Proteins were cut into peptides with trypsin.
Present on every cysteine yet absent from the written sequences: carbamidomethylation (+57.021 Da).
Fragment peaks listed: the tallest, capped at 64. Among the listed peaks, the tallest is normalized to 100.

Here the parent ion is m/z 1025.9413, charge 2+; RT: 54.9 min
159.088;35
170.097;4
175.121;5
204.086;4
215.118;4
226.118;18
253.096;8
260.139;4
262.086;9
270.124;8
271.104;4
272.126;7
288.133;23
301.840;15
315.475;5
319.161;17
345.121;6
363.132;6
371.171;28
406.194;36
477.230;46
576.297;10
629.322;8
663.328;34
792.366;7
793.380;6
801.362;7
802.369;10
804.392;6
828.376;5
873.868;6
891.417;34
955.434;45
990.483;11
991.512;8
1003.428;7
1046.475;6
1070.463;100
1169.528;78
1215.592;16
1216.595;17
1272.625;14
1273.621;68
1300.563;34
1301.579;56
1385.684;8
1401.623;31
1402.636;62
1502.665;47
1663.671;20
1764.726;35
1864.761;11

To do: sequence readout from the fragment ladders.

The precursor m/z of 1025.9413 at charge 2+ translates to a neutral mass of 2049.868 Da.

In the y series, reading runs from the C-terminus and begins at water plus a proton (19.018):
y(n) 319.161: +300.143 = a gap, not read here
y(n) 406.194: +87.033 = S
y(n) 477.230: +71.036 = A
y(n) 576.297: +99.067 = V
y(n) 663.328: +87.031 = S
y(n) 792.366: +129.038 = E
y(n) 955.434: +163.068 = Y
y(n) 1070.463: +115.029 = D
y(n) 1169.528: +99.065 = V
y(n) 1300.563: +131.035 = M
y(n) 1401.623: +101.060 = T
y(n) 1502.665: +101.042 = T
Gap from the last y ion to MH+: 548.21 = a gap, not read here

Sequence with mass gaps: (548.21 Da)TTMVDYESVAS(300.143 Da).

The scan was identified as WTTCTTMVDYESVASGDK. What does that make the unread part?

WTTC[Carbamidomethyl] accounts for the 548.21 gap (calc. 548.205).
GDK accounts for the 300.143 gap (calc. 300.143).
Peptide mass: 2049.866 Da (calculated).

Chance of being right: 99%
Explained peaks: [(319.161, "y3"), (406.194, "y4"), (477.230, "y5"), (576.297, "y6"), (663.328, "y7"), (792.366, "y8"), (955.434, "y9"), (1070.463, "y10"), (1169.528, "y11"), (1300.563, "y12"), (1401.623, "y13"), (1502.665, "y14"), (288.133, "b2"), (873.868, "y16-NH3++"), (270.124, "b2-H2O"), (371.171, "b3-H2O"), (260.139, "a2"), (262.086, "int(TC)"), (345.121, "int(TTC-H2O)"), (363.132, "int(TTC)")]